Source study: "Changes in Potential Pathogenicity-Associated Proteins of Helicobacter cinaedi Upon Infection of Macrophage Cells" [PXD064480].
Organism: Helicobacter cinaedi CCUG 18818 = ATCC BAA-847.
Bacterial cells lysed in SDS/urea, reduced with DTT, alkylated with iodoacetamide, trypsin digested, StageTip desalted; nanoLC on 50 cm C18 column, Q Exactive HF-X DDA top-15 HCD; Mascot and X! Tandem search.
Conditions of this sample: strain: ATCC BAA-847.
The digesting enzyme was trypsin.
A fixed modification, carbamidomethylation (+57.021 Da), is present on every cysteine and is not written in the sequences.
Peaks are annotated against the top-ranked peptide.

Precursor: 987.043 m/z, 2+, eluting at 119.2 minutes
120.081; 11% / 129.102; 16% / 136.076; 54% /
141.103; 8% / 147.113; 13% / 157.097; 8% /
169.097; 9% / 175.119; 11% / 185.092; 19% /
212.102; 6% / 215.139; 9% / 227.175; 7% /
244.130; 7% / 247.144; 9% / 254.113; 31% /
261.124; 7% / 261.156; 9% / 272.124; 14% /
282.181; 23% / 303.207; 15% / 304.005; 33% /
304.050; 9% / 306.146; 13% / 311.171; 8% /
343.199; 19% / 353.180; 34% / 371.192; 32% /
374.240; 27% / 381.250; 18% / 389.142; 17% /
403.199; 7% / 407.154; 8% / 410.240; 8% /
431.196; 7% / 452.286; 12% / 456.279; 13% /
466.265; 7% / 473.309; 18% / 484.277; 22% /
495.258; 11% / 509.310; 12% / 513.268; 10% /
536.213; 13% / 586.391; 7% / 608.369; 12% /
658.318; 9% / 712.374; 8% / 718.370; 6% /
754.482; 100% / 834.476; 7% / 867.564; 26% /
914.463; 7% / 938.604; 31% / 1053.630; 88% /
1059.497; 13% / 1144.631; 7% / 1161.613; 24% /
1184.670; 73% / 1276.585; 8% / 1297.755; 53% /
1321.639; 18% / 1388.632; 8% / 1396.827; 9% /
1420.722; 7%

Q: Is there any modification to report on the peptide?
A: Yes, specifically deamidation on N10.

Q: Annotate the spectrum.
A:
- y1, 147.113
- y3, 303.207
- y4, 374.240
- y5, 473.309
- y6, 586.391
- y8, 754.482
- y9, 867.564
- y10, 938.604
- y11, 1053.630
- y12, 1184.670
- y13, 1297.755
- y14, 1396.827
- y17(2+), 834.476
- b3, 306.146
- b4, 403.199
- y1-H2O, 129.102
- y5-NH3, 456.279
- b7-H2O, 658.318
- int(PA-CO), 141.103
- int(GV), 157.097
- int(PA), 169.097
- int(PS), 185.092
- int(PSS-H2O), 254.113
- int(YP), 261.124
- int(PSS), 272.124
- int(AIP), 282.181
- int(PSSV), 371.192
- int(PAIV), 381.250
- int(LMN[+0.9840]A), 431.196
- int(PAIVA), 452.286
- int(PSSVL), 484.277
- int(PAIVAG), 509.310
- Y immonium, 136.076

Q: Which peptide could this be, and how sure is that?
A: AAYPSSVLMN[+0.9840]AIPAIVAGVK
How sure: very strong, 99%

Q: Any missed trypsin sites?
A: Missed sites: 0.

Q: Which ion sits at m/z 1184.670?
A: At m/z 1184.670: y12, corresponding to the last 12 residues (MNAIPAIVAGVK), charge 1+.

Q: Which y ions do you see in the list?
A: y1, y3, y4, y5, y6, y8, y9, y10, y11, y12, y13, y14 and y17.